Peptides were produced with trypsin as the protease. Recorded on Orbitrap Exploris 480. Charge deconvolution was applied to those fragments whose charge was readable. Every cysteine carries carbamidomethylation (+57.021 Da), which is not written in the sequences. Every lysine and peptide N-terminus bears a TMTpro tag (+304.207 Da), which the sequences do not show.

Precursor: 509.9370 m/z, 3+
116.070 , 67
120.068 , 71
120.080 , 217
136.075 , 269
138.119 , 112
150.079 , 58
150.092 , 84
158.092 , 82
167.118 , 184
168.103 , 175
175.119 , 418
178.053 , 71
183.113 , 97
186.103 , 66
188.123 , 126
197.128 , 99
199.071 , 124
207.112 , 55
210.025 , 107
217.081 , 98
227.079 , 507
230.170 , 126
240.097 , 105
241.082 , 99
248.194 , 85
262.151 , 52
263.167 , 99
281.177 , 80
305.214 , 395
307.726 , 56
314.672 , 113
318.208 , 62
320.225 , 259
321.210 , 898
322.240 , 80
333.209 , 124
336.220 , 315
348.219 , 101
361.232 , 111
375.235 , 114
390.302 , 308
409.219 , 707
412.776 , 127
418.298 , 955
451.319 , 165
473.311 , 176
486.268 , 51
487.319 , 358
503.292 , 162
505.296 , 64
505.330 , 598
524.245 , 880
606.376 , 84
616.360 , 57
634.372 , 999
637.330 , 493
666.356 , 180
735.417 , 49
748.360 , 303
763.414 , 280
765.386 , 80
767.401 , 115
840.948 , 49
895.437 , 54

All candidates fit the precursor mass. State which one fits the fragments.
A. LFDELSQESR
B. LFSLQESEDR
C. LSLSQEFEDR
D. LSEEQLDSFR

LSEEQLDSFR, listed as D. For the b and y ions, the match counts are 3 for A, 2 for B, 3 for C and 9 for D.

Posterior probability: 99%
Interpreted peaks:
Imm-F: 120.080
y(1)-NH3: 158.092
y(1): 175.119
int. SE-H2O: 199.071
int. SE: 217.081
tag ion: 305.214
a(1): 390.302
y(3): 409.219
b(1): 418.298
b(2)-H2O: 487.319
b(2): 505.330
y(4): 524.245
a(3): 606.376
b(3)-H2O: 616.360
b(3): 634.372
y(5): 637.330
a(4): 735.417
y(6)-NH3: 748.360
b(4): 763.414
y(6): 765.386